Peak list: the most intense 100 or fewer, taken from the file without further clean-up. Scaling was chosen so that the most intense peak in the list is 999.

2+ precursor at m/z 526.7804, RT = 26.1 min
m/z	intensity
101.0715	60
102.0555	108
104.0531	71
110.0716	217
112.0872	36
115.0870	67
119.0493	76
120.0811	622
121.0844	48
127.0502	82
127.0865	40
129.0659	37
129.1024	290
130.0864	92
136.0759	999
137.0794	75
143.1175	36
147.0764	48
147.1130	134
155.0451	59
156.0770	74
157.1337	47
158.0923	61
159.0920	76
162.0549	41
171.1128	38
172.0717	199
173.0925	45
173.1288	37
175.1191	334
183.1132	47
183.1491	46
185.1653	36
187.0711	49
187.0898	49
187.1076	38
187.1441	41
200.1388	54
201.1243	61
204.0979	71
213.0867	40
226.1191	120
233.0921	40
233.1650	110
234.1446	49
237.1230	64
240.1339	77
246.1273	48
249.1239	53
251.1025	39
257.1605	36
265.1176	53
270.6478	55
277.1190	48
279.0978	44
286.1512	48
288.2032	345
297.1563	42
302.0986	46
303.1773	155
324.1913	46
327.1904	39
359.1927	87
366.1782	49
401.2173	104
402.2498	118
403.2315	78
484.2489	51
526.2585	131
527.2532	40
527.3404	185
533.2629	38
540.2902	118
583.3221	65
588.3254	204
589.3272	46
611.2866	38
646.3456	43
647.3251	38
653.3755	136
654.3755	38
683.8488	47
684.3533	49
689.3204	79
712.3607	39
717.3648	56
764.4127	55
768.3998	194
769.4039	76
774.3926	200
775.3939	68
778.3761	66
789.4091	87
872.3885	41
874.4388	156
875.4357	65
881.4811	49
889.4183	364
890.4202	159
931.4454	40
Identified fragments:
110.07 → imm H
112.09 → imm R-NH3
155.05 → b2-NH3
158.09 → y1-NH3
172.07 → b2
175.12 → y1
257.16 → a3
270.65 → y4²⁺
288.20 → y2
327.19 → y5²⁺
366.18 → DLH internal
403.23 → y3
540.29 → y4
653.38 → y5
654.38 → y5 M+1
768.40 → y6
769.40 → y6 M+1
881.48 → y7
Putative peptide: GNIDLHDLR [0.99]
Modifications: none | Elemental formula: C44H73N15O15 | Intensity explained: 22% | Peptide ends: one end was not made by the enzyme

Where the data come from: Digested with trypsin. Spectrometer: Q Exactive.